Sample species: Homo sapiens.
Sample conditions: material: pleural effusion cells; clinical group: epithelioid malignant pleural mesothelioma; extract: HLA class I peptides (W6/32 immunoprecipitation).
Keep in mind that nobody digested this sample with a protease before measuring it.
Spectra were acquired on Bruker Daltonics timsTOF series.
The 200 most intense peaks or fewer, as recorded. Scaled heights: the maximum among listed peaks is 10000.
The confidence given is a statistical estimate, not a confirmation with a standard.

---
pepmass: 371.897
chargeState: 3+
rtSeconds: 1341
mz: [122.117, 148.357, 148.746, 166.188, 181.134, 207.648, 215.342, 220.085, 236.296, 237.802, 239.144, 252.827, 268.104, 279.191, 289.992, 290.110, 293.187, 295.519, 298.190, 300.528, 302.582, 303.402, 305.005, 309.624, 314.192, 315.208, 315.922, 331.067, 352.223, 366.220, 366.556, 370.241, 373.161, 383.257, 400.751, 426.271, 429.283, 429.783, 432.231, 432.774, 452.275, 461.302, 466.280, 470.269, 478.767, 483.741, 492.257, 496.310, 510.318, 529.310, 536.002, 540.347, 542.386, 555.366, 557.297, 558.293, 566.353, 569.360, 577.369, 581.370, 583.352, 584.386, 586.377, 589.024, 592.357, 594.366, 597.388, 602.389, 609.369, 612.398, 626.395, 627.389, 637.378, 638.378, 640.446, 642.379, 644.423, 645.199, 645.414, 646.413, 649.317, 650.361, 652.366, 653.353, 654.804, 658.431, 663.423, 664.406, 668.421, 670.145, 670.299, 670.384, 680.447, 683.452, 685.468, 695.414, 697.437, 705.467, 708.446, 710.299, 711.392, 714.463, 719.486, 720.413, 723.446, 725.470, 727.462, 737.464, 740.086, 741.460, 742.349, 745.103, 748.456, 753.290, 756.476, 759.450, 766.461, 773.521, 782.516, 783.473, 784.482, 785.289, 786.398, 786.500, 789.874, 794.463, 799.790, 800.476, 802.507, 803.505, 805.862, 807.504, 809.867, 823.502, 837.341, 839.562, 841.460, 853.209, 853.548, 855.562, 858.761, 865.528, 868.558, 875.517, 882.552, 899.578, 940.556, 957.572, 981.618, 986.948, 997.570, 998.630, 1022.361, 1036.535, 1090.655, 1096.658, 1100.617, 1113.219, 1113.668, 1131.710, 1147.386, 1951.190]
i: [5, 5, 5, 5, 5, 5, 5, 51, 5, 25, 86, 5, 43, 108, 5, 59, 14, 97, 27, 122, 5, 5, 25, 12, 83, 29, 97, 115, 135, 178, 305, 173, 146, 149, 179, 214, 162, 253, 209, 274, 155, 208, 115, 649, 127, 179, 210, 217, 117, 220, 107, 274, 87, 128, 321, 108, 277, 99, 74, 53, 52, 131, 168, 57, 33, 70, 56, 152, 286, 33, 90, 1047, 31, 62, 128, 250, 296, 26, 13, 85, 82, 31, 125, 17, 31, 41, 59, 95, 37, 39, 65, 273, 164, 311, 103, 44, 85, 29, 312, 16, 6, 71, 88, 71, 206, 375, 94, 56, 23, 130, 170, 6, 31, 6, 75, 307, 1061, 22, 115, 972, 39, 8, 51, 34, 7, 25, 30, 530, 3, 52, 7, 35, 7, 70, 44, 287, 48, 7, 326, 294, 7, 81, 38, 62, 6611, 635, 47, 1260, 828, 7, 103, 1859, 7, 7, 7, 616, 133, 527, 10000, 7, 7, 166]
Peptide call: DVVRSLLRR, 99%
Elemental formula: C47H88N18O13; Calculated monoisotopic mass: 1112.6778 Da; Share of listed intensity explained: 65%; Cleavages seen: 7 of 8; From protein: Protein fem-1 homolog A (FEM1A, Q9BSK4); Residues: 97-105; Observed mass: 1112.669 Da; Residues the ladder does not order: none
Marked peaks: y4²⁺ (279.191) | y7³⁺ (300.528) | y2-NH3 (314.192) | precursor-NH3³⁺ (366.220) | y6²⁺ (400.751) | b4-H2O (452.275) | b8-H2O²⁺ (461.302) | b4 (470.269) | a5 (529.310) | y4-NH3 (540.347) | b5 (557.297) | b5 M+1 (558.293) | y5-H2O (626.395) | y5-NH3 (627.389) | a6 (642.379) | y5 (644.423) | b6-H2O (652.366) | b6-NH3 (653.353) | b6 (670.384) | b7-NH3 (766.461) | y6-H2O (782.516) | b7 (783.473) | b7 M+1 (784.482) | y7-NH3 (882.552) | y7 (899.578) | y8-NH3 (981.618) | y8 (998.630) | precursor (1113.668)